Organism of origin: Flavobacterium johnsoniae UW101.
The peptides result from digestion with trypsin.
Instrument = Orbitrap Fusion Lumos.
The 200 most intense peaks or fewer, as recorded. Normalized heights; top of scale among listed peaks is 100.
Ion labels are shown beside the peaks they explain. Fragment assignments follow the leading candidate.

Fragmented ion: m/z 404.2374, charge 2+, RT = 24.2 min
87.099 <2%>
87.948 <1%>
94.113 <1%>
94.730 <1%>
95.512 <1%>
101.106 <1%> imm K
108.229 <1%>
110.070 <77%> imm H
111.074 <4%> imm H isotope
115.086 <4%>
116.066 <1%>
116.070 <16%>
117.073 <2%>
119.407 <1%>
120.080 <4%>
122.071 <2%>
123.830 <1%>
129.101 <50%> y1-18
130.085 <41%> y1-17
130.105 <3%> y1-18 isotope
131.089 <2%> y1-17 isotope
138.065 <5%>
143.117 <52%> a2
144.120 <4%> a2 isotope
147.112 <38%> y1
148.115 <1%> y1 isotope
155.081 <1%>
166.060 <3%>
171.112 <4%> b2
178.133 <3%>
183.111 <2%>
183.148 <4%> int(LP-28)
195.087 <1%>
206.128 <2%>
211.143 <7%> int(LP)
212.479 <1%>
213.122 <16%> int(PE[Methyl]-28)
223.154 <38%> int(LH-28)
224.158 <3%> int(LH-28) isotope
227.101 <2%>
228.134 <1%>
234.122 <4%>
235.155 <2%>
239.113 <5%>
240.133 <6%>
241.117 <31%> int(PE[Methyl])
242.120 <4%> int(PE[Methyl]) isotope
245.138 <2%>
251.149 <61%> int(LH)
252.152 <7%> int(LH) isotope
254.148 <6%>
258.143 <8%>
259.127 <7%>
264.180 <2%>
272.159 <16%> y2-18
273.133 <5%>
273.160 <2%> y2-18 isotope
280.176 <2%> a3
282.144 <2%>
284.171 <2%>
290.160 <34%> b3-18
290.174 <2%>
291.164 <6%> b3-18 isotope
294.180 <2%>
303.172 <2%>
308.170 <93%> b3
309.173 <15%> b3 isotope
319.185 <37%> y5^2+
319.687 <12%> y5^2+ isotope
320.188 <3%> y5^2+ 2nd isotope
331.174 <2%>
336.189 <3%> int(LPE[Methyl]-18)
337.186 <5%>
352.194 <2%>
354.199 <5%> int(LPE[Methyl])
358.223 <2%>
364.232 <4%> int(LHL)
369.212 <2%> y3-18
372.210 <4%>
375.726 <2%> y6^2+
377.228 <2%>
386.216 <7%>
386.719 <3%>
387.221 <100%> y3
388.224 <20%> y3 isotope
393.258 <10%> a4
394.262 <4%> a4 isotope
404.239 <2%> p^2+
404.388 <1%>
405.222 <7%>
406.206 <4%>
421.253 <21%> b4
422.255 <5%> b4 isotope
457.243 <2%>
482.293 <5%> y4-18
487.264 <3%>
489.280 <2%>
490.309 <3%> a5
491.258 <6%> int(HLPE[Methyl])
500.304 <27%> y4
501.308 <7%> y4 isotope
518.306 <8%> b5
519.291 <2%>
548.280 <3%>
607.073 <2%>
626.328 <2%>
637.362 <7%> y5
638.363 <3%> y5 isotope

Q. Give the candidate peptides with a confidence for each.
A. GLHLPE[Methyl]K
Assignment confidence: 90%
Could also be: none in contention

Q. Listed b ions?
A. b2, b3, b4 and b5.

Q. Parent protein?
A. Malate synthase (Fjoh_1738, A5FJ45), residues 178 to 184.